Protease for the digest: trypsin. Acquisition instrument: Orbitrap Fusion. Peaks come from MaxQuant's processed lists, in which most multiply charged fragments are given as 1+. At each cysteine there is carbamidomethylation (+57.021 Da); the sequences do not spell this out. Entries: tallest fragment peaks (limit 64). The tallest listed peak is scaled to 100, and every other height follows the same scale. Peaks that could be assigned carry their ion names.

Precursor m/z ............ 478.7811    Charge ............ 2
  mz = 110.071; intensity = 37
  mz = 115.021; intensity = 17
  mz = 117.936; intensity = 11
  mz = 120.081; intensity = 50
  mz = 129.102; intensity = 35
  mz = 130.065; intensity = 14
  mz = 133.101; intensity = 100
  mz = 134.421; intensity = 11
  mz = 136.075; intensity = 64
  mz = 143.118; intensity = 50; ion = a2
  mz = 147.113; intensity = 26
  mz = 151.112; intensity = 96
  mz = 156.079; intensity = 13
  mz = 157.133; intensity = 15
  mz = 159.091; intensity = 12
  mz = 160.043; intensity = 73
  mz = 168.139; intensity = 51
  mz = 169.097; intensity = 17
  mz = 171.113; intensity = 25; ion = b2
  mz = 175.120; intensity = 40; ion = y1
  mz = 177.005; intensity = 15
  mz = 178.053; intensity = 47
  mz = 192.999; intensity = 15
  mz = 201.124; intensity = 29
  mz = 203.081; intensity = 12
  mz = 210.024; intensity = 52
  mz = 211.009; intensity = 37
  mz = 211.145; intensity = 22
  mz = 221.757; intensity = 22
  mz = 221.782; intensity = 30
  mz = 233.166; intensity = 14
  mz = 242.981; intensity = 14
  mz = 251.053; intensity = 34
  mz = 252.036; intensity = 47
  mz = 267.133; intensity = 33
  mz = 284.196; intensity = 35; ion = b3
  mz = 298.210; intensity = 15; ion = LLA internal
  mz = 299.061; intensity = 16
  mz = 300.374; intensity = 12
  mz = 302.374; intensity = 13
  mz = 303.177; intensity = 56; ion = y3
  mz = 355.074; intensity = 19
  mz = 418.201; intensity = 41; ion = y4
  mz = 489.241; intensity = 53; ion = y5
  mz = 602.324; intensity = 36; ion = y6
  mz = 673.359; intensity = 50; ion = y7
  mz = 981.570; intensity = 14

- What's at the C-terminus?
  The residue is arginine (R).

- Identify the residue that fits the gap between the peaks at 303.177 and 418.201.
  The observed gap, 115.024, agrees with the residue mass of asparagine (N) with deamidation, 115.027.

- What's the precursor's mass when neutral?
  955.548 Da. Working: subtract the proton mass 1.00728 from the m/z, then multiply by 2.

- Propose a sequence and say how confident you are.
  GLLAIAN[Deamidated]GAR
How sure: confident
Next best: none

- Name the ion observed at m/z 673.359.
  The ion y7 accounts for m/z 673.359: the last 7 residues (AIANGAR), charge 1+.